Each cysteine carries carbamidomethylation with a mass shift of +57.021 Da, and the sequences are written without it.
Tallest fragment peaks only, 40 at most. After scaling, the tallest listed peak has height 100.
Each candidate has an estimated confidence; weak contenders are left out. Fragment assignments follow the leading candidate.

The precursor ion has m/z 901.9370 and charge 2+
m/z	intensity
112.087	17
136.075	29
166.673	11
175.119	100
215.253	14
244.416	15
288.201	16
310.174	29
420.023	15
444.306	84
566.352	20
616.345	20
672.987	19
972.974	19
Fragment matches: {"112.087": "Imm-R-NH3", "136.075": "Imm-Y", "175.119": "y1", "310.174": "b3", "444.306": "y3", "616.345": "y5"}
Top candidate: (pyro)-QVVENDYQVEGDLRR [90%]
Elemental formula: C76H119N23O28
Cleavages seen: 4 of 14
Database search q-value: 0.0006
Organism: Synechococcus elongatus

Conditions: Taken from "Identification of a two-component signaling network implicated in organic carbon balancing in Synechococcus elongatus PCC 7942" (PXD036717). This one is from Synechococcus elongatus PCC 7942 = FACHB-805. Digestion enzyme: trypsin. Spectrometer: Q Exactive. Processing: isotope clusters collapsed and converted to charge 1; other peaks left as measured.